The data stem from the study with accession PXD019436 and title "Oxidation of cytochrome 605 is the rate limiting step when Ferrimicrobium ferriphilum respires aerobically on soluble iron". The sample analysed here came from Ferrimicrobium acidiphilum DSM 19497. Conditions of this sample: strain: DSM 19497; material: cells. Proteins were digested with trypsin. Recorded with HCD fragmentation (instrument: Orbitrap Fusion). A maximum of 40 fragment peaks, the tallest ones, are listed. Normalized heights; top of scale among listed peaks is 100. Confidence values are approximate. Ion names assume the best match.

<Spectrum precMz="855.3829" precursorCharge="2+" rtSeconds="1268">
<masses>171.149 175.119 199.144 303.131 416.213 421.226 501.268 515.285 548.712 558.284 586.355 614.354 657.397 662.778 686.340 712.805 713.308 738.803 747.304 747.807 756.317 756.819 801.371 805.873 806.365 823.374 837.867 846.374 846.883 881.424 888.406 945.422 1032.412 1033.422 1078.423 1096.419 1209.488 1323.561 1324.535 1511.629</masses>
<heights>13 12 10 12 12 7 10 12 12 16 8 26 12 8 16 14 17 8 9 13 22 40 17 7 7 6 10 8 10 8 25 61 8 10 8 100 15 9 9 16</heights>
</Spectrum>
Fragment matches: 175.119 y1 +R, 421.226 y3 +M(+15.99)V, 558.284 y4 +H, 686.340 y5 +Q, 801.371 y6 +D, 888.406 y7 +S, 945.422 y8 +G, 1096.419 y9 +C(+47.98), 548.712 y9(2+), 1209.488 y10 +I, 1323.561 y11 +N, 712.805 y12(2+) +T, 1511.629 y13 +S, 756.317 y13(2+), 199.144 b2 +VV, 501.268 b5 +STN, 614.354 b6 +I, 881.424 y8-64, 1078.423 y9-18, 747.304 y13-18(2+), 747.807 y13-17(2+), 171.149 a2, 586.355 a6, 846.374 precursor-18(2+), 846.883 precursor-17(2+), 303.131 int STN, 416.213 int STNI, 713.308 y12(2+)+i, 756.819 y13(2+)+i
Sequence: VVSTNIC(+47.98)GSDQHM(+15.99)VR (0.90)
Mods: trioxidation on C7 and oxidation on M13 | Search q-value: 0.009 | Protein: Glutathione-independent formaldehyde dehydrogenase (fdhA, A0A0D8FW21) | Protein positions: 50-64 | Protein's organism: Ferrimicrobium acidiphilum | Order not shown by the fragments: M13-V14